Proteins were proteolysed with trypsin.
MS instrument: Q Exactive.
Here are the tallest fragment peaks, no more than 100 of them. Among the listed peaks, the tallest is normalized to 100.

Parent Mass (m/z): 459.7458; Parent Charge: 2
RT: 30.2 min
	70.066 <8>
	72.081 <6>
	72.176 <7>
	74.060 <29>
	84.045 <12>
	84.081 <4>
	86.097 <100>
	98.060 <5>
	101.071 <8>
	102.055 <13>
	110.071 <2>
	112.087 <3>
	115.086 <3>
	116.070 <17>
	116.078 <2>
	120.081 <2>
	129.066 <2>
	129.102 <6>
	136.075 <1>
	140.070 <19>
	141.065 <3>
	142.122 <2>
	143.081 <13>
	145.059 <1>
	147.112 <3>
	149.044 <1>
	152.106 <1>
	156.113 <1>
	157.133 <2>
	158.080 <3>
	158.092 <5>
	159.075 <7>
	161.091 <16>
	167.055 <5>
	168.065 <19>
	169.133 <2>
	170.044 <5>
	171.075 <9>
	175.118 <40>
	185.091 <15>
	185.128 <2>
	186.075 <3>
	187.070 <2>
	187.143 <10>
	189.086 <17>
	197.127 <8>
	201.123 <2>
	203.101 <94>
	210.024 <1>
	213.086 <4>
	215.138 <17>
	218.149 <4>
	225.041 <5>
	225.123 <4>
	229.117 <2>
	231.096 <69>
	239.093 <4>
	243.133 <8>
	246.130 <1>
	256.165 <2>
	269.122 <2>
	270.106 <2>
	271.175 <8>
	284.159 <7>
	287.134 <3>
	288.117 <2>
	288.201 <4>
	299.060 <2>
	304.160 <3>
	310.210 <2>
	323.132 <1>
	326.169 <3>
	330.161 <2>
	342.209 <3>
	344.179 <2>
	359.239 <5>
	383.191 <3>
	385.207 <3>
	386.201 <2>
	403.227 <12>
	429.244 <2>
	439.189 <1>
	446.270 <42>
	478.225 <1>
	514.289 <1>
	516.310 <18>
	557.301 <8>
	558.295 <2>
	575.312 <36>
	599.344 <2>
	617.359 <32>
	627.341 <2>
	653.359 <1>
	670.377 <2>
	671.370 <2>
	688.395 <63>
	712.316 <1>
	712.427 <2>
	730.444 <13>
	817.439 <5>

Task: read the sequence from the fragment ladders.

Precursor m/z 459.7458 at 2+ works out to 917.477 Da neutral mass.

The y ladder begins at 19.018 (water plus a proton) and is read from the C-terminus:
y1 175.118: +156.100 = R
y2 288.201: +113.083 = L/I
y3 359.239: +71.038 = A
y4 446.270: +87.031 = S
y5 575.312: +129.042 = E
y6 688.395: +113.083 = L/I
y7 817.439: +129.044 = E
Spacing between the final y ion and MH+: 101.05 = T

b series | from N-terminus | start H+ (1.007):
b2 231.096: +230.089 = a gap that may be E + T (this step gives no order)
b3 344.179: +113.083 = L/I

Matched to TELESALR, 917.482 Da calc. The masses do not tell L from I, so that choice is not read from the ladders.

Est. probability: 99%
Annotated peaks: 175.118 -> y1+ +R; 288.201 -> y2+ +L; 359.239 -> y3+ +A; 446.270 -> y4+ +S; 575.312 -> y5+ +E; 688.395 -> y6+ +L; 817.439 -> y7+ +E; 231.096 -> b2+ +TE; 344.179 -> b3+ +L; 158.092 -> y1-NH3+; 271.175 -> y2-NH3+; 342.209 -> y3-NH3+; 429.244 -> y4-NH3+; 557.301 -> y5-H2O+; 671.370 -> y6-NH3+; 213.086 -> b2-H2O+; 326.169 -> b3-H2O+; 74.060 -> a1+; 203.101 -> a2+; 141.065 -> int(SA-H2O); 157.133 -> int(AL-CO); 159.075 -> int(SA); 185.128 -> int(AL); 215.138 -> int(EL-CO); 225.123 -> int(EL-H2O); 243.133 -> int(EL); 270.106 -> int(ESA-H2O); 288.117 -> int(ESA); 330.161 -> int(LES); 84.045 -> Imm-E-H2O; 86.097 -> Imm-L/I; 102.055 -> Imm-E; 112.087 -> Imm-R-NH3
Apparently also in the isolation window: STLTIVER (2+, m/z 459.76): 189.086 -> b2+; 304.160 -> y2+; 403.227 -> y3+; 516.310 -> y4+; 617.359 -> y5+; 730.444 -> y6+